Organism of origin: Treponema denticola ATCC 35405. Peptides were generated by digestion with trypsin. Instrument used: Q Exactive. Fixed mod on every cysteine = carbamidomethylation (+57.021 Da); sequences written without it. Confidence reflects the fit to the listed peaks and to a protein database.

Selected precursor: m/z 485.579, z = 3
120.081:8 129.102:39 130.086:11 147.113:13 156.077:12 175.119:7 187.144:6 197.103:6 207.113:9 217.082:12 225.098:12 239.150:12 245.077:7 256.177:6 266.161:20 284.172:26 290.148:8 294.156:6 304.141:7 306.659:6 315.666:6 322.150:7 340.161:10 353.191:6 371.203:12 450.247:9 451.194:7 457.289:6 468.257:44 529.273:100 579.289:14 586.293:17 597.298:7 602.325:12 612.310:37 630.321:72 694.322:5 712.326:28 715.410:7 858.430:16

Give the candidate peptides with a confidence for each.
{"VRGTDTIDEPSHK": 0.99}

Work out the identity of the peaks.
- y1, 147.11
- y2, 284.17
- y3, 371.20
- y4, 468.26
- y5, 597.30
- y6, 712.33
- b2, 256.18
- b5, 529.27
- b6, 630.32
- b6++, 315.67
- b8, 858.43
- y1-H2O, 129.10
- y1-NH3, 130.09
- y2-H2O, 266.16
- y3-H2O, 353.19
- y4-H2O, 450.25
- y5-H2O, 579.29
- y5-H2O++, 290.15
- y6-H2O, 694.32
- b2-NH3, 239.15
- b2-NH3++, 120.08
- b6-H2O, 612.31
- b6-H2O++, 306.66
- a6, 602.33
- internal-SH-CO, 197.10
- internal-TD, 217.08
- internal-SH, 225.10
- internal-DE, 245.08
- internal-PSH-H2O, 304.14
- internal-PSH, 322.15
- internal-EPSH, 451.19

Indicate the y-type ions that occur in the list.
y1, y2, y3, y4, y5 and y6.

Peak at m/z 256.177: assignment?
The ion b2 gives the peak at m/z 256.177; it corresponds to the first 2 residues (VR), charge 1+.